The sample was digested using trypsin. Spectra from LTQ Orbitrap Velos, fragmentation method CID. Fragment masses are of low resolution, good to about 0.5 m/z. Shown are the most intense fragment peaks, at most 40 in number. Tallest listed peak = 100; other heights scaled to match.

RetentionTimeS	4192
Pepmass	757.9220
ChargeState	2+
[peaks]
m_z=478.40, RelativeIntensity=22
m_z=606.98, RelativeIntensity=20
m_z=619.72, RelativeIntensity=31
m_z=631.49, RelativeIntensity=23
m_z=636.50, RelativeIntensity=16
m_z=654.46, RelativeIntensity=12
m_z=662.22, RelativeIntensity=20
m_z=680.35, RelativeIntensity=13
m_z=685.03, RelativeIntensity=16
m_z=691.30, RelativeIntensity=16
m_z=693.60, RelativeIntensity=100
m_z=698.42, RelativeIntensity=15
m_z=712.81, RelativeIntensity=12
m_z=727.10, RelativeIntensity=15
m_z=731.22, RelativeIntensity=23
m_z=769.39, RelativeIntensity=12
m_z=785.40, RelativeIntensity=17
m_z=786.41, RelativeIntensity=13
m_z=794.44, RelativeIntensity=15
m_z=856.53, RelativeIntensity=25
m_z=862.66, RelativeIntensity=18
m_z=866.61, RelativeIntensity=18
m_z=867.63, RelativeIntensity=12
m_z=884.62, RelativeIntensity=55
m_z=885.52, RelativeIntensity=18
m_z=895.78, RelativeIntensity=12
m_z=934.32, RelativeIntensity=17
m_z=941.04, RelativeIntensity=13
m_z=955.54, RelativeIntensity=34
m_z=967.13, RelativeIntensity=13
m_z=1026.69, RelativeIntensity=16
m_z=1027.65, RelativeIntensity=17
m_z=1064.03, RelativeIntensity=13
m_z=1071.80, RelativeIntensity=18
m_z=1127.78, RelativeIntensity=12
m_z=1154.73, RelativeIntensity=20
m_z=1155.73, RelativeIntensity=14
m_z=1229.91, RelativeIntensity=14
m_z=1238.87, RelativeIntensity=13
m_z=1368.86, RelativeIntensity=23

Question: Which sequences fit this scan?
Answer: {"ERGTPIMVAAQTLK": 0.99}

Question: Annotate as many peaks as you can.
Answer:
- b9^2+, 478.40
- y6, 631.49
- b6-H2O, 636.50
- b6, 654.46
- y13^2+, 693.60
- b7, 785.40
- b8-H2O, 866.61
- b8-H2O iso1, 867.63
- b8, 884.62
- b8 iso1, 885.52
- b9, 955.54
- b10, 1026.69
- y10, 1071.80
- b11, 1154.73
- y12, 1229.91
- b13, 1368.86